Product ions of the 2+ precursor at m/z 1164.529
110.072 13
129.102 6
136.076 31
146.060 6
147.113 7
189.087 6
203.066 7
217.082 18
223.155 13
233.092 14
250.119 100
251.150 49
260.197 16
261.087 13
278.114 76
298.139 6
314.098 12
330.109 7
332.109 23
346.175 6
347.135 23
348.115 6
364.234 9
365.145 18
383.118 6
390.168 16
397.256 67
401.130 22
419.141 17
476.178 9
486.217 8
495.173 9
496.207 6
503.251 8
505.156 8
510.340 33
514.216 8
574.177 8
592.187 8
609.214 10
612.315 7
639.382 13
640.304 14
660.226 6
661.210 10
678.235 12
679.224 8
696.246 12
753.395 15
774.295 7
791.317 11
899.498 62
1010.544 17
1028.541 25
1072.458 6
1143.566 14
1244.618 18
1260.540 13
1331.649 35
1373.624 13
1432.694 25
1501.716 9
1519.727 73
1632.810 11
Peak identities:
- y1 +K, 147.113
- y2 +L, 260.197
- y3 +H, 397.256
- y4 +I, 510.340
- y5 +E, 639.382
- y7 +PY, 899.498
- y8 +E, 1028.541
- y9 +D, 1143.566
- y10 +T, 1244.618
- y11 +S, 1331.649
- y12 +T, 1432.694
- y13 +S, 1519.727
- y14 +I, 1632.810
- b2 +NY, 278.114
- b3 +S, 365.145
- b5 +ED, 609.214
- b6 +S, 696.246
- y1-H2O, 129.102
- y13-H2O, 1501.716
- b2-NH3, 261.087
- b3-H2O, 347.135
- b3-NH3, 348.115
- b4-H2O, 476.178
- b5-NH3, 592.187
- b6-H2O, 678.235
- b6-NH3, 679.224
- b7-H2O, 791.317
- a2, 250.119
- internal ST, 189.087
- internal DS, 203.066
- internal SE, 217.082
- internal IH-CO, 223.155
- internal IH, 251.150
- internal SED-H2O, 314.098
- internal SED, 332.109
- internal IHL, 364.234
- internal EPY, 390.168
- internal SEDS, 419.141
- internal YSED, 495.173
- internal PYEI, 503.251
- internal PYEIH, 640.304
- internal PYEIHL, 753.395
- imm. H, 110.072
- imm. Y, 136.076
Suggested sequence: NYSEDSISTSTDEPYEIHLK (0.99)
Modifications: none
Elemental formula: C100H150N24O40
Share of listed intensity explained: 84%
Bond coverage: 16 of 19
From protein: Muscle-specific protein 300 kDa isoform X1 (LOC118265080, A0A9R0F4L3)
Protein's organism: Spodoptera frugiperda
Measured neutral mass: 2327.043 Da
Order not shown by the fragments: N1-Y2, E4-D5, P14-Y15

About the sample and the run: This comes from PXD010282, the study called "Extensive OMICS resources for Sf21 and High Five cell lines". Species listed for the study: Spodoptera frugiperda and Trichoplusia ni. Experimental condition: strain: Sf21; material: cells; extract: tryptic peptides, high pH reversed-phase prefractionated; method: MaxQuant Andromeda peak list, HCD FTMS. enzyme=trypsin. Where isotope peaks gave a fragment's charge, it was converted to its singly charged m/z.